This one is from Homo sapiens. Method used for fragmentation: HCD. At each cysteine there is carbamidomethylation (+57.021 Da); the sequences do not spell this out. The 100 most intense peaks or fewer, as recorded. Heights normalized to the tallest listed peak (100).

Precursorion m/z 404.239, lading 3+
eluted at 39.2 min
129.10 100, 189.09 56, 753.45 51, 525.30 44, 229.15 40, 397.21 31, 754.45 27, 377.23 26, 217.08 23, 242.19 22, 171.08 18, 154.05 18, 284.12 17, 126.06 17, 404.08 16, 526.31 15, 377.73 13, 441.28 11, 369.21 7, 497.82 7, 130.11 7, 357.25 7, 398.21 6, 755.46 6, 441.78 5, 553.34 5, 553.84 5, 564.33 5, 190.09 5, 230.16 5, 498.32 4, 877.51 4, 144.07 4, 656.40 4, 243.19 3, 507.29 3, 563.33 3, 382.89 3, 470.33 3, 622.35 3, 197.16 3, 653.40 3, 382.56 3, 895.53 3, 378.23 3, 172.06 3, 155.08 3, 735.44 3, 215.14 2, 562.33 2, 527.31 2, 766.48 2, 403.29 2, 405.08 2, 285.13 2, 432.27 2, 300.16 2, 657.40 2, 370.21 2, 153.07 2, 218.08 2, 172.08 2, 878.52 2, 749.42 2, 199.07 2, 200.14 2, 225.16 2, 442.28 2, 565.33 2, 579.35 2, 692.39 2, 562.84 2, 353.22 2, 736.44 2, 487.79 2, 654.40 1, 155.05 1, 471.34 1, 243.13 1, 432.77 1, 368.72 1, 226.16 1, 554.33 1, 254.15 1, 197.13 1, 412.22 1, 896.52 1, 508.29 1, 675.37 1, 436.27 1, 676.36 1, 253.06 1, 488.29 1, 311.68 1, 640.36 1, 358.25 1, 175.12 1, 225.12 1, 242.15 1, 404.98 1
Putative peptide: SELKPGELKPL
Posterior probability: 99%
Mods: none
Molecular formula: C55H95N13O17
Share of listed intensity explained: 64%
Protein: Protein sprouty homolog 2 (SPRY2, O43597)
Location: 156-166
Taxon: Homo sapiens
Neutral mass: 1209.695 Da
Residues the ladder does not order: G6-E7, P10-L11
Marked peaks:
m/z 229.15: y2 +PL
m/z 357.25: y3 +K
m/z 470.33: y4 +L
m/z 656.40: y6 +GE
m/z 753.45: y7 +P
m/z 377.23: y7++
m/z 441.28: y8++ +K
m/z 497.82: y9++ +L
m/z 562.33: y10++ +E
m/z 217.08: b2 +SE
m/z 735.44: y7-H2O
m/z 432.27: y8-H2O++
m/z 432.77: y8-NH3++
m/z 553.34: y10-H2O++
m/z 199.07: b2-H2O
m/z 189.09: a2
m/z 155.08: PG internal
m/z 215.14: EL-CO internal
m/z 225.12: EL-H2O internal
m/z 226.16: KP internal
m/z 242.19: LK internal
m/z 243.13: EL internal
m/z 284.12: PGE internal
m/z 300.16: GEL internal
m/z 397.21: PGEL internal
m/z 412.22: KPGE internal
m/z 525.30: PGELK internal
m/z 622.35: PGELKP internal
m/z 190.09: a2 13C
m/z 218.08: b2 13C
m/z 230.16: y2 13C
m/z 243.19: LK internal 13C
m/z 285.13: PGE internal 13C
m/z 358.25: y3 13C
m/z 377.73: y7++ 13C
m/z 378.23: y7++ 13C2
m/z 398.21: PGEL internal 13C
m/z 441.78: y8++ 13C
m/z 442.28: y8++ 13C2
m/z 471.34: y4 13C
m/z 498.32: y9++ 13C
m/z 526.31: PGELK internal 13C
m/z 527.31: PGELK internal 13C2
m/z 553.84: y10-H2O++ 13C
m/z 554.33: y10-H2O++ 13C2
m/z 657.40: y6 13C
m/z 736.44: y7-H2O 13C
m/z 754.45: y7 13C
m/z 755.46: y7 13C2